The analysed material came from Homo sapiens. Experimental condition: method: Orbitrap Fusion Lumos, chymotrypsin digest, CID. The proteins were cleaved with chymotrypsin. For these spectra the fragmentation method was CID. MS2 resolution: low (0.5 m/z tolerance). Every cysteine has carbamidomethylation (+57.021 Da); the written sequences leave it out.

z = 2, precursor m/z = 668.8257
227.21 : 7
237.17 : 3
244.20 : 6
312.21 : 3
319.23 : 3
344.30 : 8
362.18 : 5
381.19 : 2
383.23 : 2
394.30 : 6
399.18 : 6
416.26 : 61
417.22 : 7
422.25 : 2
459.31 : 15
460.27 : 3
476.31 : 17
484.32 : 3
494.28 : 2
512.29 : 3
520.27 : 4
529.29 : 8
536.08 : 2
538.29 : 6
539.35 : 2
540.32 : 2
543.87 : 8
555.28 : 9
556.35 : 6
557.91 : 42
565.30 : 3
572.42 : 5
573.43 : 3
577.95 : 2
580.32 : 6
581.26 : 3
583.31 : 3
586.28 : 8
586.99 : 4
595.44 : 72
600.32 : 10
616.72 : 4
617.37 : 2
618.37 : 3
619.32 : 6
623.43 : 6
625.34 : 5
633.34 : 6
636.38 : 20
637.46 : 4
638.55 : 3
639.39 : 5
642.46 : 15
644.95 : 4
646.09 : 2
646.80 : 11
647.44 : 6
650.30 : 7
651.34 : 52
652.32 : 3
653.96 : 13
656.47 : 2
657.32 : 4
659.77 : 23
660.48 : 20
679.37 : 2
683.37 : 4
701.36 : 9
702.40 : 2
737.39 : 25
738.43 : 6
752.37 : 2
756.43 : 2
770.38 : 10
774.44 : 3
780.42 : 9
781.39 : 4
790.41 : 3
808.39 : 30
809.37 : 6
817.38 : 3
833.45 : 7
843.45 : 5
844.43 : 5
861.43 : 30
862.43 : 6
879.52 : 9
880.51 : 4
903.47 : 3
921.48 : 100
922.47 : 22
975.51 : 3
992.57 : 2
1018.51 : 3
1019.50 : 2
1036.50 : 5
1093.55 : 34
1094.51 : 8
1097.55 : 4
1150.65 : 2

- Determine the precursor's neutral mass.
  The calculation (m/z − 1.00728) × 2 returns 1335.637 Da.

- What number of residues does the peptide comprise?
  Its length is 12 residues.

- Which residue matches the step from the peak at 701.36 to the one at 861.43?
  The separation is 160.07, consistent with cysteine (C) with carbamidomethylation at residue mass 160.03.

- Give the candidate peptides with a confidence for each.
  SRGDLATCPRGF (0.99)

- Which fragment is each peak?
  [(476.31, "y4"), (636.38, "y5 +C"), (737.39, "y6 +T"), (808.39, "y7 +A"), (921.48, "y8 +L"), (1036.50, "y9 +D"), (1093.55, "y10 +G"), (244.20, "b2 +SR"), (416.26, "b4 +GD"), (529.29, "b5 +L"), (600.32, "b6 +A"), (701.36, "b7 +T"), (861.43, "b8 +C"), (557.91, "b10++ +PR"), (362.18, "y3-NH3"), (459.31, "y4-NH3"), (619.32, "y5-NH3"), (790.41, "y7-H2O"), (903.47, "y8-H2O"), (1018.51, "y9-H2O"), (227.21, "b2-NH3"), (399.18, "b4-NH3"), (512.29, "b5-NH3"), (583.31, "b6-NH3"), (683.37, "b7-H2O"), (843.45, "b8-H2O"), (1097.55, "b10-NH3"), (833.45, "a8"), (659.77, "p-H2O++"), (417.22, "b4 M+1"), (460.27, "y4-NH3 M+1"), (637.46, "y5 M+1"), (702.40, "b7 M+1"), (738.43, "y6 M+1"), (809.37, "y7 M+1"), (862.43, "b8 M+1"), (922.47, "y8 M+1"), (1094.51, "y10 M+1")]

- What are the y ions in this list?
  y4, y5, y6, y7, y8, y9 and y10.

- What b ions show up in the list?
  b2, b4, b5, b6, b7, b8 and b10.

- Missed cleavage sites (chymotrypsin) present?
  1 skipped, after L5.

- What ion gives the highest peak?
  The ion y8 gives the peak at m/z 921.48; it corresponds to the last 8 residues (LATCPRGF), charge 1+.